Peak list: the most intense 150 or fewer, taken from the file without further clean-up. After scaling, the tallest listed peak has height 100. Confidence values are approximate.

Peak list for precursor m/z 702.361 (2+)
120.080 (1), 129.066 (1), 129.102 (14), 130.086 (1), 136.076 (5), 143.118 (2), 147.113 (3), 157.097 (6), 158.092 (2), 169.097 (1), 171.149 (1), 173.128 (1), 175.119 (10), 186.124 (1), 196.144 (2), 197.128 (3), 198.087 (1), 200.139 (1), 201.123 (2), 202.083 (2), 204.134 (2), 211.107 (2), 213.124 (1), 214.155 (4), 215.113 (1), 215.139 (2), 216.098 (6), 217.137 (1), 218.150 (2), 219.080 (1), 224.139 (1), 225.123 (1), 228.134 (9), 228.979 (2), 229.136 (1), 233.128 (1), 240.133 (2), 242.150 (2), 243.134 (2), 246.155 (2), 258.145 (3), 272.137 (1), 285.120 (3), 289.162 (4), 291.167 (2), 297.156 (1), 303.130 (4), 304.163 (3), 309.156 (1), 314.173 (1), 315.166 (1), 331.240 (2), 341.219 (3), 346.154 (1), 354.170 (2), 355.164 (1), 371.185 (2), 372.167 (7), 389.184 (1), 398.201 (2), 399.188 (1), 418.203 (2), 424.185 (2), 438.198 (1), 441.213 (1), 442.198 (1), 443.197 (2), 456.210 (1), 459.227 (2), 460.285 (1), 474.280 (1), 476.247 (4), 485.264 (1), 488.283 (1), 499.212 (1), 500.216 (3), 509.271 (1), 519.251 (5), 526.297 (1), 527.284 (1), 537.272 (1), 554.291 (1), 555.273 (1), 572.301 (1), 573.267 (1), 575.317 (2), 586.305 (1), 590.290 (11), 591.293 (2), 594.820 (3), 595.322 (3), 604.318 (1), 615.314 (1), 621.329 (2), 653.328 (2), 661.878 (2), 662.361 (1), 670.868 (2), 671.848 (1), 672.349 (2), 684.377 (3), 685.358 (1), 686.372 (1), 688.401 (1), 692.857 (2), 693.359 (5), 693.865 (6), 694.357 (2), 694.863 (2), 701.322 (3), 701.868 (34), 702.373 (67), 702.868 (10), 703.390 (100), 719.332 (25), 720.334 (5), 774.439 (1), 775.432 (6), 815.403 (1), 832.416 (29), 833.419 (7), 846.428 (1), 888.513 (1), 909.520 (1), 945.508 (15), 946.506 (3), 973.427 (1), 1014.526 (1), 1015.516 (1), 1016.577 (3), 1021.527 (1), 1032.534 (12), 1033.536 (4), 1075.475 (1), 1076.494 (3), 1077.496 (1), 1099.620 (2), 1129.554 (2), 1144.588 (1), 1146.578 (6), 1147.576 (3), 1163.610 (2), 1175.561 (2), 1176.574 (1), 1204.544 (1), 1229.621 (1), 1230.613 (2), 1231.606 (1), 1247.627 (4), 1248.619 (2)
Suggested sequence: GVTNSLIEATENR (0.99)
Chemical formula: C57H98N18O23
Theoretical neutral mass: 1402.7052 Da
Explained intensity: 37%
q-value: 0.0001
Observed mass: 1402.707 Da
Residues whose order the peaks leave open: G1-V2
Peak annotations: a2 (129.102), b2 (157.097), y1-17 (158.092), int(VT-28) (173.128), y1 (175.119), int(TN-18) (198.087), int(VT) (201.123), int(NS) (202.083), int(IE-28) (215.139), int(TN) (216.098), int(IE-18) (225.123), b3-18 (240.133), int(IE) (243.134), b3 (258.145), y2-17 (272.137), int(TNS-18) (285.120), y2 (289.162), int(VTN-18) (297.156), int(TNS) (303.130), int(IEA) (314.173), int(VTN) (315.166), b4-17 (355.164), y3 (418.203), b5-18 (441.213), b5-17 (442.198), b5 (459.227), y4 (519.251), b6-18 (554.291), b6-17 (555.273), b6 (572.301), y5-17 (573.267), y5 (590.290), y5 M+1 (591.293), y11-18^2 (615.314), precursor-18^2 (693.359), precursor-18^2 M+1 (693.865), y6 (719.332), y6 M+1 (720.334), y7 (832.416), y7 M+1 (833.419), y8 (945.508), y8 M+1 (946.506), y9-18 (1014.526), y9-17 (1015.516), y9 (1032.534), y9 M+1 (1033.536), y10-17 (1129.554), y10 (1146.578), y10 M+1 (1147.576), y11 (1247.627), y11 M+1 (1248.619)

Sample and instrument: Conditions of this sample: organism: Metallosphaera javensis; material: whole cells; treatment: none (host monoculture). The protease used was trypsin. Acquisition: HCD on Orbitrap Exploris 480.